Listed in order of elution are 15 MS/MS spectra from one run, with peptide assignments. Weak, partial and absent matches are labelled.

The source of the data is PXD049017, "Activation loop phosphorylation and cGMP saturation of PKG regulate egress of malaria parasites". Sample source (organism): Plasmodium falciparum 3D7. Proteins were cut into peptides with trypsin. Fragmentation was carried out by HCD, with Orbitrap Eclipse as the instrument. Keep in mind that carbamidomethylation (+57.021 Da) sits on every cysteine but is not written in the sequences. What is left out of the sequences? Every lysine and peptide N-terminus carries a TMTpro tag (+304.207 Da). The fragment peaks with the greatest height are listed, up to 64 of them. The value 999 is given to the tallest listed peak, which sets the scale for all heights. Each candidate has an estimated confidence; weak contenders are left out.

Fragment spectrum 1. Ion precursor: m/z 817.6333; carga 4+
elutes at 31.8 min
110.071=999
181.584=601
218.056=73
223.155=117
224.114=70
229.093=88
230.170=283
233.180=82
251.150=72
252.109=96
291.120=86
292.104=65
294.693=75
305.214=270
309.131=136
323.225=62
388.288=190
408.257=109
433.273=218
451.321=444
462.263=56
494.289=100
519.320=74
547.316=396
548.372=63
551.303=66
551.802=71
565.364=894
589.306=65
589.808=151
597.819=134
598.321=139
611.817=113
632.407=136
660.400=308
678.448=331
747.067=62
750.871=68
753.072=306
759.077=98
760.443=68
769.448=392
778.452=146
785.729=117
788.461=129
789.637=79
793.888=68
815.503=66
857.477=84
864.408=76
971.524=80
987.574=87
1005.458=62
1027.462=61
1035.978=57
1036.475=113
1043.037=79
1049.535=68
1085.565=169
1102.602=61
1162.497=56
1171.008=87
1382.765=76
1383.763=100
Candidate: QNIQS(+79.97)NNHYNNNNNNNGNHINK [90%]
Assigned peaks: 110.071 (immonium H); 223.155 (internal-HI-CO); 224.114 (internal-NH-CO); 229.093 (internal-NN); 251.150 (internal-HI); 252.109 (internal-NH); 305.214 (tag ion); 309.131 (internal-GNH); 408.257 (y(4)++); 433.273 (b(1)); 451.321 (y(1)); 519.320 (a(2)); 547.316 (b(2)); 565.364 (y(2)); 611.817 (b(8)-H3PO4++); 632.407 (a(3)); 660.400 (b(3)); 678.448 (y(3)); 788.461 (b(4)); 815.503 (y(4)); 857.477 (b(5)-H3PO4); 864.408 (b(12)-H3PO4++); 971.524 (b(6)-H3PO4); 1085.565 (b(7)-H3PO4)

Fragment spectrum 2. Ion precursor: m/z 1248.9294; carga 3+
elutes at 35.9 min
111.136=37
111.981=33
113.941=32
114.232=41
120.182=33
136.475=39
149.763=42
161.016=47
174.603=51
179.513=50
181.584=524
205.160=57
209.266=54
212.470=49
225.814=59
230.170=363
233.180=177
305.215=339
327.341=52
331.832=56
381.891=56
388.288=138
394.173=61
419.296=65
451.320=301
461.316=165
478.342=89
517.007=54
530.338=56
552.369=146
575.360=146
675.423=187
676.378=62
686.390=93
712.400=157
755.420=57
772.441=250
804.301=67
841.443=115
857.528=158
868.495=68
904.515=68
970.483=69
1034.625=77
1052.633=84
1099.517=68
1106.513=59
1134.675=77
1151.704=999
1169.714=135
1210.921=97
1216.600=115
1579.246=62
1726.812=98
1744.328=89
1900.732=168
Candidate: RNQS(+79.97)ISSNNNNNNNKEEEEECTK [40%]; or RNQSIS(+79.97)SNNNNNNNKEEEEECTK [25%]; or RNQSISS(+79.97)NNNNNNNKEEEEECTK [25%]
Localization is not certain.
Assigned peaks (top candidate): 305.215 (tag ion); 451.320 (y(1)); 461.316 (b(1)); 552.369 (y(2)); 575.360 (b(2)); 675.423 (a(3)); 686.390 (b(3)-NH3); 712.400 (y(3)); 772.441 (b(4)-H3PO4); 841.443 (y(4)); 970.483 (y(5))

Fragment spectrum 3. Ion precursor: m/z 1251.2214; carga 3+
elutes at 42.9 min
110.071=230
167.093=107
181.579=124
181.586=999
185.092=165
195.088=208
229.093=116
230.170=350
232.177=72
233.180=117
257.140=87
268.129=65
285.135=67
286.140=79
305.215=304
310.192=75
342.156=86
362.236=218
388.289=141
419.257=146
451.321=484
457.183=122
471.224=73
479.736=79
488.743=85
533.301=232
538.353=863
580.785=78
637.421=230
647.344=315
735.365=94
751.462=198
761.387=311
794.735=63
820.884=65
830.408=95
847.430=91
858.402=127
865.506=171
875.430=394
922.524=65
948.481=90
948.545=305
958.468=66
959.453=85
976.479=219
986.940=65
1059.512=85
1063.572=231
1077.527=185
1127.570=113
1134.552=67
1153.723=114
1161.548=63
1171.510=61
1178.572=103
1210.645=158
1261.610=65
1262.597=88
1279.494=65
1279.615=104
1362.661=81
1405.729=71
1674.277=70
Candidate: GGNNNNTTTTTTTTS(+79.97)NM(+15.99)GDGHFDM(+15.99)NNVSK [30%]; or GGNNNNTTTTTTT(+79.97)TSNM(+15.99)GDGHFDM(+15.99)NNVSK [20%]; or GGNNNNTTTTTT(+79.97)TTSNM(+15.99)GDGHFDM(+15.99)NNVSK [15%]; or GGNNNNTTTTTTTT(+79.97)SNM(+15.99)GDGHFDM(+15.99)NNVSK [15%]
Localization is not certain.
Assigned peaks (top candidate): 110.071 (immonium H); 167.093 (internal-GH-CO); 195.088 (internal-GH); 229.093 (internal-NN); 257.140 (internal-HF-CO); 285.135 (internal-HF); 305.215 (tag ion); 342.156 (internal-GHF); 362.236 (b(1)); 419.257 (b(2)); 451.321 (y(1)); 457.183 (internal-NNNN); 533.301 (b(3)); 538.353 (y(2)); 637.421 (y(3)); 647.344 (b(4)); 751.462 (y(4)); 761.387 (b(5)); 820.884 (y(12)++); 847.430 (a(6)); 858.402 (b(6)-NH3); 865.506 (y(5)); 875.430 (b(6)); 948.481 (a(7)); 948.545 (y(6)-CH4SO); 958.468 (b(7)-H2O); 959.453 (b(7)-NH3); 976.479 (b(7)); 1059.512 (b(8)-H2O); 1063.572 (y(7)-CH4SO); 1077.527 (b(8)); 1127.570 (y(7)); 1161.548 (b(9)-NH3); 1178.572 (b(9)); 1210.645 (y(8)-CH4SO); 1261.610 (b(10)-H2O); 1262.597 (b(10)-NH3); 1279.615 (b(10)); 1362.661 (b(11)-H2O)

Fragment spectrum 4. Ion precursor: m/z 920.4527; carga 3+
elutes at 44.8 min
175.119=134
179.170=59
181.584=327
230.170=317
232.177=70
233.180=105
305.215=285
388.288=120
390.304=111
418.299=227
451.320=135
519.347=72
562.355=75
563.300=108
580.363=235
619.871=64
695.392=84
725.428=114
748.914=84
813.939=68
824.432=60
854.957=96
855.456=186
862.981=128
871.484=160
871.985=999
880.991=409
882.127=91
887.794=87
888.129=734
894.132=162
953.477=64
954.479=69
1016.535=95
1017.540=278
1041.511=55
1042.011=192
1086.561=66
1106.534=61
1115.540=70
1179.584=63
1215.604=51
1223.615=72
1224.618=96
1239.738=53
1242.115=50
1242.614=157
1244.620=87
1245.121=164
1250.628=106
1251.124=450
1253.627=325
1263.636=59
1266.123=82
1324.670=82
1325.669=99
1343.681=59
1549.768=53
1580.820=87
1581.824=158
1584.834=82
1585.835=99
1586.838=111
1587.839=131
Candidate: KTERDEEET(+79.97)EEDEK [90%]
Assigned peaks: 305.215 (tag ion); 451.320 (y(1)); 562.355 (b(4)++); 580.363 (y(2)); 619.871 (b(5)++); 695.392 (y(3)); 748.914 (b(7)++); 824.432 (y(4)); 854.957 (b(9)-H3PO4++); 855.456 (b(9)-H3PO4++ 13C); 887.794 (precursor-H3PO4+++); 953.477 (y(5)); 954.479 (y(5) 13C); 1041.511 (b(12)-H3PO4++)

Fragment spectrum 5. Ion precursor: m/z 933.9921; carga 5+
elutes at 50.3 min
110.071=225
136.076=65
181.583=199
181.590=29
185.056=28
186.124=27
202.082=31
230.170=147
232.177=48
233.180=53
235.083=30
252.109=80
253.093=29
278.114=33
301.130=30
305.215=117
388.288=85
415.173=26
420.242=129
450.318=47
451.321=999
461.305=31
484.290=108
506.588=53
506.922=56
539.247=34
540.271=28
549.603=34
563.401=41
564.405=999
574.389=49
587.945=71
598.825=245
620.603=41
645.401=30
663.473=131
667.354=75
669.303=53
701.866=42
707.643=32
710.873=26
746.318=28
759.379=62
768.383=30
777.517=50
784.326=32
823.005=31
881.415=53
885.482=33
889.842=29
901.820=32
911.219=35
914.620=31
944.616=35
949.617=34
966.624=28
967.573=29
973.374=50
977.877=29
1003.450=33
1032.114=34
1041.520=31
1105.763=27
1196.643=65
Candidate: DKDNDHS(+79.97)DEDEDDDDDDDDNHNHYNSNNVIK [90%]
Assigned peaks: 110.071 (immonium H); 136.076 (immonium Y); 202.082 (internal-NS); 252.109 (internal-NH); 253.093 (internal-DH); 278.114 (internal-YN); 301.130 (internal-HY); 305.215 (tag ion); 415.173 (internal-NHY); 420.242 (b(1)); 451.321 (y(1)); 484.290 (b(3)++); 539.247 (b(8)+++); 564.405 (y(2)); 598.825 (b(5)++); 620.603 (b(10)+++); 663.473 (y(3)); 667.354 (b(6)++); 701.866 (b(7)-H3PO4++); 759.379 (b(8)-H3PO4++); 777.517 (y(4)); 881.415 (b(10)-H3PO4++); 967.573 (b(3)); 1003.450 (b(12)-H3PO4++); 1196.643 (b(5))

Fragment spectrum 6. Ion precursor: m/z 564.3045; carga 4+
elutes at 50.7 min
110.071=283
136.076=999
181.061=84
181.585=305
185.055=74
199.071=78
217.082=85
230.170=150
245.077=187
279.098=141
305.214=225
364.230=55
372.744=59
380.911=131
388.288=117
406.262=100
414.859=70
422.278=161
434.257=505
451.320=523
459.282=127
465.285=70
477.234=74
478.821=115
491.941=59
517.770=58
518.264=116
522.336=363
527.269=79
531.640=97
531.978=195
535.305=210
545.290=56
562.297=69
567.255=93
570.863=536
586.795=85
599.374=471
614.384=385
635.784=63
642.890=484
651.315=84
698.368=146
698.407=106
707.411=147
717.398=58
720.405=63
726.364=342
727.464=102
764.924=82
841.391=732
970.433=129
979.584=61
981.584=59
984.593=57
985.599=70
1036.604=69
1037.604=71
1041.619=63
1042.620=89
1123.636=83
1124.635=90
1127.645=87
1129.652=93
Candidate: EEYDESGPSIVHRK [99%]
Assigned peaks: 110.071 (immonium H); 136.076 (immonium Y); 199.071 (internal-ES-H2O); 217.082 (internal-ES); 245.077 (internal-DE); 279.098 (internal-YD); 305.214 (tag ion); 364.230 (y(3)-NH3++); 372.744 (y(3)++); 380.911 (y(7)+++); 406.262 (a(1)); 422.278 (y(4)++); 434.257 (b(1)); 451.320 (y(1)); 478.821 (y(5)++); 522.336 (y(6)++); 535.305 (a(2)); 545.290 (b(2)-H2O); 570.863 (y(7)++); 599.374 (y(8)++); 642.890 (y(9)++); 698.368 (a(3)); 698.407 (y(10)-H2O++); 707.411 (y(10)++); 726.364 (b(3)); 764.924 (y(11)++); 841.391 (b(4)); 970.433 (b(5))

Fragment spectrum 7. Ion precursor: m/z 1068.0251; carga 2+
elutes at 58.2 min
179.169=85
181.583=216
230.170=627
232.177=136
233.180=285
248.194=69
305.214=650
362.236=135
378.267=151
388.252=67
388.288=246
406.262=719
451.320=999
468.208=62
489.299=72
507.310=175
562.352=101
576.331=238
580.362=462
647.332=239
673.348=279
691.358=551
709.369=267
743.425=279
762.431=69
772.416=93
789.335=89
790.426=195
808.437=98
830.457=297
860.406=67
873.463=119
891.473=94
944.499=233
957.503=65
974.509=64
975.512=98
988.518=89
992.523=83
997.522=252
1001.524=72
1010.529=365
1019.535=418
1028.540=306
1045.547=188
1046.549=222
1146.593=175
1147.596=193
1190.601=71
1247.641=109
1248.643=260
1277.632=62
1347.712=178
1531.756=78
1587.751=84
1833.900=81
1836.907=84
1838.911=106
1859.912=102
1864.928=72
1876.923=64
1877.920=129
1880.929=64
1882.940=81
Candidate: TTS(+79.97)DVTTTNSYEK [95%]
Assigned peaks: 305.214 (tag ion); 378.267 (a(1)); 406.262 (b(1)); 451.320 (y(1)); 489.299 (b(2)-H2O); 507.310 (b(2)); 562.352 (y(2)-H2O); 576.331 (b(3)-H3PO4); 580.362 (y(2)); 691.358 (b(4)-H3PO4); 743.425 (y(3)); 789.335 (b(4)); 790.426 (b(5)-H3PO4); 830.457 (y(4)); 891.473 (b(6)-H3PO4); 944.499 (y(5)); 992.523 (b(7)-H3PO4); 1045.547 (y(6)); 1046.549 (y(6) 13C); 1146.593 (y(7)); 1147.596 (y(7) 13C); 1247.641 (y(8))

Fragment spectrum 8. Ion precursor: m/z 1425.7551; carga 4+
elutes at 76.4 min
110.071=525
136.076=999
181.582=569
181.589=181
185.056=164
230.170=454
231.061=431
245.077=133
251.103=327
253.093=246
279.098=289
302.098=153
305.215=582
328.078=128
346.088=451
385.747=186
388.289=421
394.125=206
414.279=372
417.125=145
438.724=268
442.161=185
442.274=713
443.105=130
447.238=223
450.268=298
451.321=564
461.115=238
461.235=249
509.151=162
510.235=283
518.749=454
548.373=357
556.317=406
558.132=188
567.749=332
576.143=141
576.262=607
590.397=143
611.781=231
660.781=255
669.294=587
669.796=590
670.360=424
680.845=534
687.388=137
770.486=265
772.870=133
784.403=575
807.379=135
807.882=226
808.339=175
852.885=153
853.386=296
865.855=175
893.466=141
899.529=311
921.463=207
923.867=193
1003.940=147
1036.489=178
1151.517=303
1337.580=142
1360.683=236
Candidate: HNNNHDDADYDDDEDDDDDDDDAYYDYDDCS(+79.97)DYS(+79.97)NDEYRK [30%]; or HNNNHDDADYDDDEDDDDDDDDAYYDY(+79.97)DDCSDYS(+79.97)NDEYRK [20%]; or HNNNHDDADYDDDEDDDDDDDDAYY(+79.97)DYDDCSDYS(+79.97)NDEYRK [20%]; or HNNNHDDADYDDDEDDDDDDDDAY(+79.97)YDYDDCSDYS(+79.97)NDEYRK [15%]
Localization is not certain.
Assigned peaks (top candidate): 110.071 (immonium H); 136.076 (immonium Y); 231.061 (internal-DD); 245.077 (internal-DE); 251.103 (internal-DY-CO); 253.093 (internal-HD); 279.098 (internal-DY); 302.098 (internal-DDA); 305.215 (tag ion); 346.088 (internal-DDD); 385.747 (y(3)++); 394.125 (internal-DYD); 414.279 (a(1)); 417.125 (internal-DDAD); 442.161 (internal-YYD); 442.274 (b(1)); 450.268 (y(4)++); 451.321 (y(1)); 461.115 (internal-DDDD); 461.235 (b(5)++); 509.151 (internal-DYDD); 510.235 (b(6)-NH3++); 518.749 (b(6)++); 556.317 (b(2)); 567.749 (b(7)-NH3++); 576.262 (b(7)++); 590.397 (y(2)-NH3); 611.781 (b(8)++); 660.781 (b(9)-NH3++); 669.294 (b(9)++); 669.796 (b(9)++ 13C); 670.360 (b(3)); 680.845 (y(8)-H3PO4++); 770.486 (y(3)); 784.403 (b(4)); 808.339 (b(11)++); 865.855 (b(12)++); 893.466 (a(5)); 899.529 (y(4)); 921.463 (b(5)); 1036.489 (b(6)); 1151.517 (b(7)); 1337.580 (b(9)); 1360.683 (y(8)-H3PO4)

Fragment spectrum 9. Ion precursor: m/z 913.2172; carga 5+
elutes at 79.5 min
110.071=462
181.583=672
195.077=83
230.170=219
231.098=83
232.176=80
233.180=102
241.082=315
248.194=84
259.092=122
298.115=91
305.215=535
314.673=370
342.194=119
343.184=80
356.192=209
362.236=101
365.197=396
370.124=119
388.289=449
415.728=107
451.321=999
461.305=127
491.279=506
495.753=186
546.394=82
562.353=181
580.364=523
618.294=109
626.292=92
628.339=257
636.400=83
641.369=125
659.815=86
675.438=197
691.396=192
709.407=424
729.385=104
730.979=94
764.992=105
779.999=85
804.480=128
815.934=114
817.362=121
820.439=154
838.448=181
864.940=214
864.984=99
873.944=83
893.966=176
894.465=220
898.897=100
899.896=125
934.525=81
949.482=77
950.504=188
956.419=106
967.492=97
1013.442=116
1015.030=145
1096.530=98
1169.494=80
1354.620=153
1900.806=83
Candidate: GEHTFNM(+15.99)NMHNYNNNS(+79.97)EVELKEEEEEEEK [55%]; or GEHTFNMNM(+15.99)HNYNNNS(+79.97)EVELKEEEEEEEK [45%]
Localization is not certain.
Assigned peaks (top candidate): 110.071 (immonium H); 231.098 (internal-EE-CO); 241.082 (internal-EE-H2O); 259.092 (internal-EE); 305.215 (tag ion); 314.673 (b(3)++); 356.192 (b(4)-H2O++); 362.236 (b(1)); 365.197 (b(4)++); 451.321 (y(1)); 491.279 (b(2)); 495.753 (b(6)++); 546.394 (internal-LK); 562.353 (y(2)-H2O); 580.364 (y(2)); 626.292 (b(8)++); 628.339 (b(3)); 675.438 (internal-ELK); 691.396 (y(3)-H2O); 709.407 (y(3)); 729.385 (b(4)); 804.480 (internal-ELKE); 817.362 (b(11)++); 820.439 (y(4)-H2O); 838.448 (y(4)); 893.966 (y(9)++); 894.465 (y(9)++ 13C); 898.897 (b(12)++); 949.482 (y(5)-H2O); 950.504 (y(10)++); 967.492 (y(5)); 1015.030 (y(11)++); 1096.530 (y(6)); 1354.620 (y(8))

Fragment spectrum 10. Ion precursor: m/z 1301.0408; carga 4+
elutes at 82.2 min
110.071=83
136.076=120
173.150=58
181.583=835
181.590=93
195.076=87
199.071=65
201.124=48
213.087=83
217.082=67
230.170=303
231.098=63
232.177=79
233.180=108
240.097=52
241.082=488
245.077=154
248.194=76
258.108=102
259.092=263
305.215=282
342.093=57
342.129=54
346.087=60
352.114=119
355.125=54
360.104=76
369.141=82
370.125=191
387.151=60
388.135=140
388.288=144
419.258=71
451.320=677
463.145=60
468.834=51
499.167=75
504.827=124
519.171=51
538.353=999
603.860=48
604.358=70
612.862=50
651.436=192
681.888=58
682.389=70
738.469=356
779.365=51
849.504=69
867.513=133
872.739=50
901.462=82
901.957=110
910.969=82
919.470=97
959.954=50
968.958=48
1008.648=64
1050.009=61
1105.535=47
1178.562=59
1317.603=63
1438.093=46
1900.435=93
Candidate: KRDSESS(+79.97)NNNDY(+79.97)NEEYDEDDDEQEEEEEEESLSK [15%]; or KRDS(+79.97)ESSNNNDY(+79.97)NEEYDEDDDEQEEEEEEESLSK [10%]; or KRDSESS(+79.97)NNNDYNEEY(+79.97)DEDDDEQEEEEEEESLSK [10%]; or KRDSES(+79.97)SNNNDY(+79.97)NEEYDEDDDEQEEEEEEESLSK [10%]
Localization is not certain.
Assigned peaks (top candidate): 136.076 (immonium Y); 305.215 (tag ion); 342.093 (internal-DED-H2O); 346.087 (internal-DDD); 360.104 (internal-DED); 369.141 (internal-EQE-H2O); 370.125 (internal-EEE-H2O); 387.151 (internal-EQE); 388.135 (internal-EEE); 451.320 (y(1)); 504.827 (b(3)++); 538.353 (y(2)); 603.860 (b(5)-H2O++); 604.358 (b(5)-H2O++ 13C); 612.862 (b(5)++); 651.436 (y(3)); 738.469 (y(4)); 849.504 (y(5)-H2O); 867.513 (y(5)); 919.470 (b(11)-H3PO4++); 1008.648 (b(3))

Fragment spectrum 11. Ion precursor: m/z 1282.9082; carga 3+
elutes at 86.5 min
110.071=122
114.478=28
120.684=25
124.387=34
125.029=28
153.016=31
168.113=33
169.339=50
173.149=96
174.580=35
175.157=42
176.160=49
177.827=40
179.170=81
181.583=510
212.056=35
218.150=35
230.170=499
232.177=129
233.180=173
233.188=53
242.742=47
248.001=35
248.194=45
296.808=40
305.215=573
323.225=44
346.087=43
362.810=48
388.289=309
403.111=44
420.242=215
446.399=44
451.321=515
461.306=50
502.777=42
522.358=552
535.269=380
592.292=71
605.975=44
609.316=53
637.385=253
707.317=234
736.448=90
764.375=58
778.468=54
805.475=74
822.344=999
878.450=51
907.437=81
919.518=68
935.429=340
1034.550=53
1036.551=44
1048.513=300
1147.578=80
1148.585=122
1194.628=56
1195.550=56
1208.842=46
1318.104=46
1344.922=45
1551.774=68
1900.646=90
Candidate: DDGDDILVSKNDEDDDDDDDNS(+79.97)VDAK [99%]
Assigned peaks: 305.215 (tag ion); 346.087 (internal-DDD); 403.111 (internal-DGDD); 420.242 (b(1)); 451.321 (y(1)); 522.358 (y(2)); 535.269 (b(2)); 592.292 (b(3)); 637.385 (y(3)); 707.317 (b(4)); 736.448 (y(4)); 805.475 (y(5)-H3PO4); 822.344 (b(5)); 907.437 (a(6)); 919.518 (y(6)-H3PO4); 935.429 (b(6)); 1034.550 (y(7)-H3PO4); 1048.513 (b(7)); 1147.578 (b(8))

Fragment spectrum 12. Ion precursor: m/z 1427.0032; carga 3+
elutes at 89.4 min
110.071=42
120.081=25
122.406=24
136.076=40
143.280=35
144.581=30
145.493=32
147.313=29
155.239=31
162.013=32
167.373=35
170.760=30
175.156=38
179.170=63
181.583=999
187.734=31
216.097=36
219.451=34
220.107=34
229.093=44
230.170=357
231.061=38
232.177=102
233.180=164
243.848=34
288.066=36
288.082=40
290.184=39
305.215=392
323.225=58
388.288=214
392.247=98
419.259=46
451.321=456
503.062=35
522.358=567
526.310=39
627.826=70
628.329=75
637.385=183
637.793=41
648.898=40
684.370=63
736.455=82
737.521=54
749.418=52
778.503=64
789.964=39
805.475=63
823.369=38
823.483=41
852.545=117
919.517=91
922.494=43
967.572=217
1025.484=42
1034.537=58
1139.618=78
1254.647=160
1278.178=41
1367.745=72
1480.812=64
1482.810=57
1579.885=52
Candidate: KDDGDDILVSKNDEDDDDDDDNS(+79.97)VDAK [95%]
Assigned peaks: 288.082 (internal-DDG); 305.215 (tag ion); 451.321 (y(1)); 522.358 (y(2)); 627.826 (b(6)++); 628.329 (b(6)++ 13C); 637.385 (y(3)); 684.370 (b(7)++); 736.455 (y(4)); 737.521 (b(1)); 749.418 (internal-SKND); 805.475 (y(5)-H3PO4); 852.545 (b(2)); 919.517 (y(6)-H3PO4); 967.572 (b(3)); 1034.537 (y(7)-H3PO4); 1139.618 (b(5)); 1254.647 (b(6)); 1278.178 (b(15)-NH3++); 1480.812 (b(8)); 1579.885 (b(9))

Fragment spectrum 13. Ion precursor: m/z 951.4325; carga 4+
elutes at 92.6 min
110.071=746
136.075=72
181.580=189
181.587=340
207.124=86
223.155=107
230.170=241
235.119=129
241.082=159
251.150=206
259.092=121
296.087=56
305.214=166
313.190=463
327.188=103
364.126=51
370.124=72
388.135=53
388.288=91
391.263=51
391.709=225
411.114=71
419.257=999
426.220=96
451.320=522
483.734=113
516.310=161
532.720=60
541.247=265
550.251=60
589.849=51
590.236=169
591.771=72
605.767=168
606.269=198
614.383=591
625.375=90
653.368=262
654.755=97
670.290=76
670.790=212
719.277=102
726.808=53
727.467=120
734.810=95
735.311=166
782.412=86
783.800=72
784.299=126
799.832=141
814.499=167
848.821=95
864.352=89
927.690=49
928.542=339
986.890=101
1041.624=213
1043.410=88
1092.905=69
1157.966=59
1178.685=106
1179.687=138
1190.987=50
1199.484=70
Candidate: NPHES(+79.97)DDEEEEEEDNIDTLHLNSIYK [99%]
Assigned peaks: 110.071 (immonium H); 136.075 (immonium Y); 207.124 (internal-PH-CO); 223.155 (internal-LH-CO); 235.119 (internal-PH); 241.082 (internal-EE-H2O); 251.150 (internal-LH); 259.092 (internal-EE); 305.214 (tag ion); 327.188 (b(3)++); 370.124 (internal-EEE-H2O); 388.135 (internal-EEE); 391.263 (a(1)); 391.709 (b(4)++); 419.257 (b(1)); 426.220 (b(5)-H3PO4++); 451.320 (y(1)); 483.734 (b(6)-H3PO4++); 516.310 (b(2)); 532.720 (b(6)++); 541.247 (b(7)-H3PO4++); 589.849 (y(7)++); 590.236 (b(7)++); 605.767 (b(8)-H3PO4++); 606.269 (b(8)-H3PO4++ 13C); 614.383 (y(2)); 625.375 (a(3)); 653.368 (b(3)); 654.755 (b(8)++); 670.290 (b(9)-H3PO4++); 719.277 (b(9)++); 727.467 (y(3)); 734.810 (b(10)-H3PO4++); 735.311 (b(10)-H3PO4++ 13C); 782.412 (b(4)); 783.800 (b(10)++); 784.299 (b(10)++ 13C); 814.499 (y(4)); 928.542 (y(5)); 1041.624 (y(6)); 1178.685 (y(7)); 1179.687 (y(7) 13C)

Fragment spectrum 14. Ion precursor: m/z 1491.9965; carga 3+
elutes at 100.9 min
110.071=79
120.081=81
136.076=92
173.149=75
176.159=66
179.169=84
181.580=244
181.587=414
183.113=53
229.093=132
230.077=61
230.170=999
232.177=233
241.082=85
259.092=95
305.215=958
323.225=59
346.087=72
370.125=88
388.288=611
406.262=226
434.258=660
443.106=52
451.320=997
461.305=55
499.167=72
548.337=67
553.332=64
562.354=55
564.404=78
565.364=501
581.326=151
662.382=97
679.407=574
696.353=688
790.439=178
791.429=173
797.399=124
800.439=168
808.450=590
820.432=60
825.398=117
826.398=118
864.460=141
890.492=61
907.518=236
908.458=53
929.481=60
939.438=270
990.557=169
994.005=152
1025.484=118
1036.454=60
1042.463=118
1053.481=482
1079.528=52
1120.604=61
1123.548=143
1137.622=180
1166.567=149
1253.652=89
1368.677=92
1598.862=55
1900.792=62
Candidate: EFDENNIKEEEEEEEYDNDDDFT(+79.97)VENNK [99%]
Assigned peaks: 120.081 (immonium F); 136.076 (immonium Y); 229.093 (internal-NN); 230.077 (internal-DN); 241.082 (internal-EE-H2O); 259.092 (internal-EE); 305.215 (tag ion); 346.087 (internal-DDD); 406.262 (a(1)); 434.258 (b(1)); 451.320 (y(1)); 548.337 (y(2)-NH3); 553.332 (a(2)); 562.354 (internal-KE); 565.364 (y(2)); 581.326 (b(2)); 662.382 (y(3)-NH3); 679.407 (y(3)); 696.353 (b(3)); 790.439 (y(4)-H2O); 791.429 (y(4)-NH3); 797.399 (a(4)); 808.450 (y(4)); 825.398 (b(4)); 826.398 (b(4) 13C); 864.460 (b(9)++); 890.492 (y(5)-NH3); 907.518 (y(5)); 939.438 (b(5)); 990.557 (y(6)-H3PO4); 1025.484 (a(6)); 1036.454 (b(6)-NH3); 1053.481 (b(6)); 1137.622 (y(7)-H3PO4); 1166.567 (b(7)); 1598.862 (b(8))

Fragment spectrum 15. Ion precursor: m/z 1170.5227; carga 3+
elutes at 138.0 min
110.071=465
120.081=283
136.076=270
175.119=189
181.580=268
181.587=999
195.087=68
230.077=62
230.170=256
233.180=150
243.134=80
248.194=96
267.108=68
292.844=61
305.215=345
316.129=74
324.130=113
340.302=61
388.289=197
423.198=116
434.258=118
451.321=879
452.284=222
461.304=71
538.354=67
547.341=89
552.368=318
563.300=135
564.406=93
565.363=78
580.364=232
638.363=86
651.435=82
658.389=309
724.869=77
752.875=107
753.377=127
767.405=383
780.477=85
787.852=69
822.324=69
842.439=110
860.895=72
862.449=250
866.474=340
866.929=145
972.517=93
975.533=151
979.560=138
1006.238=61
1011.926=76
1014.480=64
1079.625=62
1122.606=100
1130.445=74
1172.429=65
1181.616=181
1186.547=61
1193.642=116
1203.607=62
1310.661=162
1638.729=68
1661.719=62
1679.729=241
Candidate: FWEVISDEHGIDPSGTYCGDS(+79.97)DLQLER [95%]
Assigned peaks: 110.071 (immonium H); 120.081 (immonium F); 136.076 (immonium Y); 175.119 (y(1)); 305.215 (tag ion); 324.130 (internal-EHG); 423.198 (internal-HGID); 452.284 (b(1)); 638.363 (b(2)); 658.389 (y(5)); 752.875 (b(10)++); 753.377 (b(10)++ 13C); 767.405 (b(3)); 842.439 (y(7)-H3PO4); 866.474 (b(4)); 866.929 (b(12)++); 979.560 (b(5)); 1014.480 (y(9)-H3PO4); 1181.616 (b(7)); 1310.661 (b(8)); 1679.729 (y(15)-H3PO4)